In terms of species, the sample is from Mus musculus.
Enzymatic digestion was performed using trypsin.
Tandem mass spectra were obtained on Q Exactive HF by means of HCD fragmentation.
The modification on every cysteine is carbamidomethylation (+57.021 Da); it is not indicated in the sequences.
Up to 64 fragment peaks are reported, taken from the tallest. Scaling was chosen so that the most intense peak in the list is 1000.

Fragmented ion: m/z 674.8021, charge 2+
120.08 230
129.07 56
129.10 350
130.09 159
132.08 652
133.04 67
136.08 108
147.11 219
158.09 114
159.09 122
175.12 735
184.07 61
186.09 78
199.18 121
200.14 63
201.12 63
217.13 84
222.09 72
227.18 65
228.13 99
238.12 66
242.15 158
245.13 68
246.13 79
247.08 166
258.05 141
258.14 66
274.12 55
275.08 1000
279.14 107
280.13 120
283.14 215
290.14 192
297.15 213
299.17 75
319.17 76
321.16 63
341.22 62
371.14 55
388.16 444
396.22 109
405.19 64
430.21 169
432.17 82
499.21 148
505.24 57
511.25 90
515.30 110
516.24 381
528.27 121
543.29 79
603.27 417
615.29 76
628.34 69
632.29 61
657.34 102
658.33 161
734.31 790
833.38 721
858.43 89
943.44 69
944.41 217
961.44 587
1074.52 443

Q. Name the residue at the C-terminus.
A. R = arginine.

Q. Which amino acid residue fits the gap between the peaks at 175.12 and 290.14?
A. The observed gap, 115.02, agrees with the residue mass of aspartate (D), 115.03.

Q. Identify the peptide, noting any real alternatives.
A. NCLQVMSPEDR (secure, 99%)

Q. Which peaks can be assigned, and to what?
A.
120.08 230 unassigned
129.07 56 unassigned
129.10 350 unassigned
130.09 159 unassigned
132.08 652 unassigned
133.04 67 immonium C(cam)
136.08 108 unassigned
147.11 219 unassigned
158.09 114 y1-NH3+
159.09 122 unassigned
175.12 735 y1+
184.07 61 unassigned
186.09 78 unassigned
199.18 121 unassigned
200.14 63 int QV-CO
201.12 63 unassigned
217.13 84 unassigned
222.09 72 unassigned
227.18 65 unassigned
228.13 99 int QV
238.12 66 unassigned
242.15 158 int LQ
245.13 68 unassigned
246.13 79 int CL-CO
247.08 166 a2+
258.05 141 b2-NH3+
258.14 66 unassigned
274.12 55 int CL
275.08 1000 b2+
279.14 107 unassigned
280.13 120 unassigned
283.14 215 unassigned
290.14 192 y2+
297.15 213 unassigned
299.17 75 unassigned
319.17 76 unassigned
321.16 63 unassigned
341.22 62 int LQV
371.14 55 b3-NH3+
388.16 444 b3+
396.22 109 unassigned
405.19 64 unassigned
430.21 169 unassigned
432.17 82 unassigned
499.21 148 y4-NH3+
505.24 57 unassigned
511.25 90 unassigned
515.30 110 unassigned
516.24 381 y4+
528.27 121 unassigned
543.29 79 unassigned
603.27 417 y5+
615.29 76 b5+
628.34 69 unassigned
632.29 61 unassigned
657.34 102 unassigned
658.33 161 unassigned
734.31 790 y6+
833.38 721 unassigned
858.43 89 unassigned
943.44 69 unassigned
944.41 217 y8-NH3+
961.44 587 y8+
1074.52 443 y9+

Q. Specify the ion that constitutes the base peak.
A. m/z 275.08, ion b2+, the first 2 residues (NC), charge 1+.